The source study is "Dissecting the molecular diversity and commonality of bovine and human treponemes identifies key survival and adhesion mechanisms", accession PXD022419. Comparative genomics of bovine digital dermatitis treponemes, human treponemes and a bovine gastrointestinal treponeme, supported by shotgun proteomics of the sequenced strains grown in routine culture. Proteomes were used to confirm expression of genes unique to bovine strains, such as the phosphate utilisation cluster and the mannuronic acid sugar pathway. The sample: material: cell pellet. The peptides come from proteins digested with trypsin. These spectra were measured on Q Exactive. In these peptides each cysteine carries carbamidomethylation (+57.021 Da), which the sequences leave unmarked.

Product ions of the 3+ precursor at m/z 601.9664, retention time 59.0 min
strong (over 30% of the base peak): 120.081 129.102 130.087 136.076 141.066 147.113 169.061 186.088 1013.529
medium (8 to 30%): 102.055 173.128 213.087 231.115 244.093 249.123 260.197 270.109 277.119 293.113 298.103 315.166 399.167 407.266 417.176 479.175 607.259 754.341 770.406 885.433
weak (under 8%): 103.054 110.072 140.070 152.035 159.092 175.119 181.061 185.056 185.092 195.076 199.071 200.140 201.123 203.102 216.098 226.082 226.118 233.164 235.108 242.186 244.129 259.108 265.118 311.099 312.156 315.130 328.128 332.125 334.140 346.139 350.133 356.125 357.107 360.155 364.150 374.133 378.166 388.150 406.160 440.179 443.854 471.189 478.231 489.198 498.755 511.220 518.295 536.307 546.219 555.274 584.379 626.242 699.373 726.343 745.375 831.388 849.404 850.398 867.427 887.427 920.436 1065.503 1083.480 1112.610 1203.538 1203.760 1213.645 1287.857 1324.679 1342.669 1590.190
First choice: ANEFETVKDAYEFIK (99%)
Mods: none; Theoretical neutral mass: 1802.8727 Da; Error: +2.6 ppm; Share of listed intensity explained: 76%; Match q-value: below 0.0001; Neutral mass: 1802.877 Da; Stretches of unproven order: A1-N2, F4-E5, T6-V7
Labelled peaks: 102.055 is immonium E, 120.081 is immonium F, 129.102 is y(1)-18, 130.087 is y(1)-17, 136.076 is immonium Y, 147.113 is y(1), 169.061 is b(2)-17, 173.128 is int. TV-28, 186.088 is b(2), 201.123 is int. TV, 216.098 is int. NE-28, 226.082 is int. NE-18, 235.108 is int. AY, 242.186 is y(2)-18, 244.093 is int. NE, 244.129 is int. KD, 249.123 is int. EF-28, 259.108 is int. EF-18, 260.197 is y(2), 265.118 is int. YE-28, 277.119 is int. EF, 293.113 is int. YE, 298.103 is b(3)-17, 315.130 is b(3), 315.166 is int. KDA, 346.139 is int. AYE-18, 350.133 is int. DAY, 360.155 is int. FET-18, 364.150 is int. AYE, 378.166 is int. FET, 388.150 is int. EFE-18, 406.160 is int. EFE, 407.266 is y(3), 440.179 is int. YEF, 478.231 is int. KDAY, 479.175 is int. DAYE, 498.755 is y(8)-17(2+), 511.220 is int. AYEF, 518.295 is y(4)-18, 536.307 is y(4), 699.373 is y(5), 745.375 is y(12)(2+), 770.406 is y(6), 867.427 is y(7)-18, 885.433 is y(7), 1013.529 is y(8), 1213.645 is y(10), 1324.679 is y(11)-18